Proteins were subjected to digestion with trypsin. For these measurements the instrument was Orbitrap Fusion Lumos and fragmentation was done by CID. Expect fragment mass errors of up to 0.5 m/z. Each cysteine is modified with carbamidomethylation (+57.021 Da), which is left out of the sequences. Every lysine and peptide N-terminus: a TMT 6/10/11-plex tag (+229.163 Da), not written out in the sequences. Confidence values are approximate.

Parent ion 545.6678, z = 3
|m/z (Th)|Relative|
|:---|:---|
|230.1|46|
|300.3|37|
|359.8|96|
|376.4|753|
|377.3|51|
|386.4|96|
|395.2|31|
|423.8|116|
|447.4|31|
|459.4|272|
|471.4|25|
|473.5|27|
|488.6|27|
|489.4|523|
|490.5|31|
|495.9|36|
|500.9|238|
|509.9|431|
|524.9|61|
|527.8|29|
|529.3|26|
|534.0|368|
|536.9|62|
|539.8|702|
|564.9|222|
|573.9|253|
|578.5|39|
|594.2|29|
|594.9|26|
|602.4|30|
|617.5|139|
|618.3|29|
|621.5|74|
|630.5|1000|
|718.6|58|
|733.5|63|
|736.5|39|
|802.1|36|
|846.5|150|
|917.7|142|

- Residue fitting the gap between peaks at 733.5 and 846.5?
  A gap of 113.0 fits leucine or isoleucine (L/I), residue mass 113.1.

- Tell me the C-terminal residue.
  That is lysine (K).

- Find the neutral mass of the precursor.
  Applying (m/z − 1.00728) × 3 yields 1633.982 Da.

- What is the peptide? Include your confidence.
  IADFGLATQLK (prob. 0.99)

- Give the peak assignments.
  630.5 = b10²⁺, 376.4 = y1, 539.8 = precursor-H2O³⁺, 489.4 = y2, 509.9 = b8²⁺, 459.4 = b7²⁺, 573.9 = b9²⁺, 500.9 = b8-H2O²⁺, 564.9 = b9-H2O²⁺, 846.5 = b6, 917.7 = b7, 617.5 = y3, 423.8 = b6²⁺, 386.4 = a2 or y5-H2O²⁺, 359.8 = y4²⁺, 621.5 = b10-H2O²⁺, 733.5 = b5, 718.6 = y4, 377.3 = y1 isotope, 490.5 = y2 isotope, 602.4 = y9-H2O²⁺, 618.3 = y3 isotope, 529.3 = b3

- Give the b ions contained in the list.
  b3, b5, b6, b7, b8, b9 and b10.

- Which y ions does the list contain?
  y1, y2, y3 and y4.